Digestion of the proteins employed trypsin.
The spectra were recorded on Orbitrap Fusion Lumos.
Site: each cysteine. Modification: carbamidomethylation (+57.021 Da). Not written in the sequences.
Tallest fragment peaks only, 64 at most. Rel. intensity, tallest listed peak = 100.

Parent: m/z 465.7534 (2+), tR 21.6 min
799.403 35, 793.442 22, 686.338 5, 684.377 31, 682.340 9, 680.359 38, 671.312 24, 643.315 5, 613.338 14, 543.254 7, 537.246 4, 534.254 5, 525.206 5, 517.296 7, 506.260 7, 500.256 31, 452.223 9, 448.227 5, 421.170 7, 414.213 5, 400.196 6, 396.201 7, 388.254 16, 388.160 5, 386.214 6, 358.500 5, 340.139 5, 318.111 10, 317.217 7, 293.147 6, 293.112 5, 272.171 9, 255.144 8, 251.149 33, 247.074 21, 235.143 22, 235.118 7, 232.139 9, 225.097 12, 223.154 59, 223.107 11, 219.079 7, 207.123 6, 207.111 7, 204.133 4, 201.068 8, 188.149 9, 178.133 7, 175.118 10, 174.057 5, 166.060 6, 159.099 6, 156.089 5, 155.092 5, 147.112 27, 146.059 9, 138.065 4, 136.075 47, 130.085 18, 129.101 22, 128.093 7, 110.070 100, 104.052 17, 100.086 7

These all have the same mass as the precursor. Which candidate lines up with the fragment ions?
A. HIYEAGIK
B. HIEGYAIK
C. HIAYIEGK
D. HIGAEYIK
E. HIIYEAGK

Answer: A, HIYEAGIK.

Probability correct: 0.99
Fragment annotation:
mz,ion
147.112,y1 +K
317.217,y3 +GI
388.254,y4 +A
517.296,y5 +E
680.359,y6 +Y
793.442,y7 +I
251.149,b2 +HI
414.213,b3 +Y
543.254,b4 +E
671.312,b6 +AG
129.101,y1-H2O
130.085,y1-NH3
396.201,b3-H2O
223.154,a2
386.214,a3
643.315,a6
293.112,internal-YE
421.170,internal-YEAG
110.070,imm. H
136.075,imm. Y